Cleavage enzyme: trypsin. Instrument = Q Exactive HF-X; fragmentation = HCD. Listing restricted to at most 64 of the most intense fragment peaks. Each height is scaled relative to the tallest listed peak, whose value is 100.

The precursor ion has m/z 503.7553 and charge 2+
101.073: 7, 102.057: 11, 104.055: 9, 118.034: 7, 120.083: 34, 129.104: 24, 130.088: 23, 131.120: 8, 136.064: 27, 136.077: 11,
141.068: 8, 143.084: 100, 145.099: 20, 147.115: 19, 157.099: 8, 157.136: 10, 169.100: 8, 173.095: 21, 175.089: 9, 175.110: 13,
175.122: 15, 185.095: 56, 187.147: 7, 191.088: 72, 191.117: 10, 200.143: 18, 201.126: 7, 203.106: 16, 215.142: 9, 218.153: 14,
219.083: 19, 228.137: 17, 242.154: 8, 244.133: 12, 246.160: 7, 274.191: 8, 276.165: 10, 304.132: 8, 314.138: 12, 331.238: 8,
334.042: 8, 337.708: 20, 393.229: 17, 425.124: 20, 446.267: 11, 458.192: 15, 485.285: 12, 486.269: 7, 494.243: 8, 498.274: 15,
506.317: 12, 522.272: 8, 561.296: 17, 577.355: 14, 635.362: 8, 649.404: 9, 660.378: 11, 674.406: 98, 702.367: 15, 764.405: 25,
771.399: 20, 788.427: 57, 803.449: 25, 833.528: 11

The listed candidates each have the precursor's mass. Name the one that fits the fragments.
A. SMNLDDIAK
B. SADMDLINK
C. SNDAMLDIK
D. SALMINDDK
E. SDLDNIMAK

It is A, SMNLDDIAK. The number of matched b and y ions is 7 for A, 1 for B, 1 for C, 1 for D and 2 for E.

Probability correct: 0.99
What each peak is: 104.055 (Imm-M); 129.104 (y1-H2O); 130.088 (y1-NH3); 147.115 (y1); 191.088 (a2); 200.143 (y2-H2O); 201.126 (y2-NH3); 218.153 (y2); 219.083 (b2); 331.238 (y3); 446.267 (y4); 458.192 (int NLDD); 561.296 (y5); 771.399 (y7-NH3); 788.427 (y7)